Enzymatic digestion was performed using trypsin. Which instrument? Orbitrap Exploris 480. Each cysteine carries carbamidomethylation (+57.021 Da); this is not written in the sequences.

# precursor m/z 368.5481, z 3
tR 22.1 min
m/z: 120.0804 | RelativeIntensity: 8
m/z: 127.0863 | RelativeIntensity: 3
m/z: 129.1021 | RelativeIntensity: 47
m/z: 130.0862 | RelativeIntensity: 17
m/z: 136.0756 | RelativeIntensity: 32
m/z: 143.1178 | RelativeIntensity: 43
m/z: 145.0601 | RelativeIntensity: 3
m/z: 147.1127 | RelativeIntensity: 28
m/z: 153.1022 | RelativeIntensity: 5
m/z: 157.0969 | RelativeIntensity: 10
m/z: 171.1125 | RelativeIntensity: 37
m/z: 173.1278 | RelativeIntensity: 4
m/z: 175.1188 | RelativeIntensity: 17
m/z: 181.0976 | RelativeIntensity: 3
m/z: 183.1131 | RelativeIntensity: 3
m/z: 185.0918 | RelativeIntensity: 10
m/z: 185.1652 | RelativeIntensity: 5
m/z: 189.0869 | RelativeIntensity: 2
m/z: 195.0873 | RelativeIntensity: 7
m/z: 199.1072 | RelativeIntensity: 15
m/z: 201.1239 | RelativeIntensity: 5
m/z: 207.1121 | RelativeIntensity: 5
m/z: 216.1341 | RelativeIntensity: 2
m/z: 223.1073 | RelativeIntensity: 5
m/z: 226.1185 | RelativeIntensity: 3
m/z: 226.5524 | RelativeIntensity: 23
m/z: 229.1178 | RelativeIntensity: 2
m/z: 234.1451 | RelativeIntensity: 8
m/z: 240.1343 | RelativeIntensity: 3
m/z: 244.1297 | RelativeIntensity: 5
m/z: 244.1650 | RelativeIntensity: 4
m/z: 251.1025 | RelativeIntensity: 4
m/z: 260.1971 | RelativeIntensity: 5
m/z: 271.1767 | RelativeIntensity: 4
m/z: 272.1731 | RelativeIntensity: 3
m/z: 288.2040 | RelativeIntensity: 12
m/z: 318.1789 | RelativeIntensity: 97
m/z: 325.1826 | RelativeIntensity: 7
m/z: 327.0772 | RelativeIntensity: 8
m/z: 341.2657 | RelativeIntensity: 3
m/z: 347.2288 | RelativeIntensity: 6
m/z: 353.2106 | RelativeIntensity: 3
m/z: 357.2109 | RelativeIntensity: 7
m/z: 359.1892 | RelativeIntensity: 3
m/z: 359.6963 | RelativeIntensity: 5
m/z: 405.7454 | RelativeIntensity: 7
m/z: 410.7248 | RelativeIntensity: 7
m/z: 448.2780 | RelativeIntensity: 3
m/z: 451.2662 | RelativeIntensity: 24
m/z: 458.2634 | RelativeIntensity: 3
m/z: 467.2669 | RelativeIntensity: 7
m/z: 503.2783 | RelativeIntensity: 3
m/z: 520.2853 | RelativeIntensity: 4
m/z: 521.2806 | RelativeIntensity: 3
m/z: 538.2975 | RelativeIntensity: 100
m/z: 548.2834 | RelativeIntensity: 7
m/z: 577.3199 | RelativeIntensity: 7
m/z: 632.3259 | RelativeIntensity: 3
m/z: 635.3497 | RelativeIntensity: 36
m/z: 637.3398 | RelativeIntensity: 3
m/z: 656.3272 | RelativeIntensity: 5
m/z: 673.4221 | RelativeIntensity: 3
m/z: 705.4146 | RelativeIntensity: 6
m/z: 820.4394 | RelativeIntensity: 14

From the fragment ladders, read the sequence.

Precursor record: m/z 368.5481 | charge 3+ | neutral mass 1102.622 Da.

y ladder, read from the C-terminal end, beginning with water plus a proton (19.018):
y1 147.1127: +128.0949 = K
y2 260.1971: +113.0844 = L/I
y3 347.2288: +87.0317 = S
y4 448.2780: +101.0492 = T
y5 577.3199: +129.0419 = E
y6 705.4146: +128.0947 = K
y7 820.4394: +115.0248 = D
What remains between the final y ion and the whole peptide (MH+)? 283.19 = a gap, not read here

Result: [283.19]DKETSLK, incomplete where a mass is shown. L is written for L/I.

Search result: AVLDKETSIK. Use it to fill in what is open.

Gap 283.19 -> AVL (283.190)
Its calculated mass is 1102.623 Da, and the precursor gives 1102.622.

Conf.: 99%
Ions assigned:
147.1127 y_1
260.1971 y_2
347.2288 y_3
448.2780 y_4
577.3199 y_5
705.4146 y_6
353.2106 y_6 2+
820.4394 y_7
410.7248 y_7 2+
467.2669 y_8 2+
171.1125 b_2
129.1021 y_1-H2O
130.0862 y_1-NH3
458.2634 y_8-H2O 2+
153.1022 b_2-H2O
143.1178 a_2
357.2109 int(LDK)